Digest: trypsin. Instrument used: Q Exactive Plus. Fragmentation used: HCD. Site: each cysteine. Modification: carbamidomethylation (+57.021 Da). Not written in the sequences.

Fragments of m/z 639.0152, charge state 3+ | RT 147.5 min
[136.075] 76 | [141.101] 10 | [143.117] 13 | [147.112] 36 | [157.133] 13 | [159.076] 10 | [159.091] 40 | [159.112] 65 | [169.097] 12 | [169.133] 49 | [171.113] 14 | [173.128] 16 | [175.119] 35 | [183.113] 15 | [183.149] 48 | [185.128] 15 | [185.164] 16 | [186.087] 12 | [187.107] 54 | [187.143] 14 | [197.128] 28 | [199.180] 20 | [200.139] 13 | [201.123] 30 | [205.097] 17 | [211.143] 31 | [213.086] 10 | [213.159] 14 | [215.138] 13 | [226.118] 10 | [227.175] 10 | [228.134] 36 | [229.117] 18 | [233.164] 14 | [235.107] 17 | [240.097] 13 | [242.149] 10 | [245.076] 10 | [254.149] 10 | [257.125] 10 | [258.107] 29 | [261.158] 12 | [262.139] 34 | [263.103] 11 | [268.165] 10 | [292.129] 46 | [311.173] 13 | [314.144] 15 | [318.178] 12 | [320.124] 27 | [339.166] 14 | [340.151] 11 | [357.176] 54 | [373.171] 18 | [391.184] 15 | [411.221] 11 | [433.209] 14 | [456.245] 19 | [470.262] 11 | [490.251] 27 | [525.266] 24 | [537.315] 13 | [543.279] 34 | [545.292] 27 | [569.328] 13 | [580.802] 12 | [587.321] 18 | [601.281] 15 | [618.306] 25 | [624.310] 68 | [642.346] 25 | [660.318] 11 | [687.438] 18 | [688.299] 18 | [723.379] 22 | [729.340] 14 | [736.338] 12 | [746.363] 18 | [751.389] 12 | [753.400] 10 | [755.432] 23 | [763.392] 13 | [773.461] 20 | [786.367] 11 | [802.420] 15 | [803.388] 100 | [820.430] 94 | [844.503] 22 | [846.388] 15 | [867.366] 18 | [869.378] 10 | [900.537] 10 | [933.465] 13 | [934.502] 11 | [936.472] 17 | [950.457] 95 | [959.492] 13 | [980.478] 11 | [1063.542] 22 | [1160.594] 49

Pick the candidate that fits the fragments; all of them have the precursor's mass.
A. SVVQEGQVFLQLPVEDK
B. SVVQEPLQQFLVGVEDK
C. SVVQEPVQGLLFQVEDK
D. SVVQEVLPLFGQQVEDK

(D)
b and y ions matched in the spectrum: 7 for A, 8 for B, 8 for C and 16 for D.

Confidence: high
Assignments: y1 147.112; a2 159.112; b2-H2O 169.097; b2 187.107; y2 262.139; b3-H2O 268.165; GQQ internal 314.144; LFG internal 318.178; VQE-H2O internal 339.166; VQE internal 357.176; y3-H2O 373.171; y3 391.184; VVQE internal 456.245; QEVL internal 470.262; y4 490.251; b5-H2O 525.266; b5 543.279; y10++ 580.802; y5-NH3 601.281; y5 618.306; b6 642.346; y6-NH3 729.340; y6 746.363; y13++ 751.389; b7 755.432; y7-NH3 786.367; y7 803.388; y8 950.457; y9 1063.542; y10 1160.594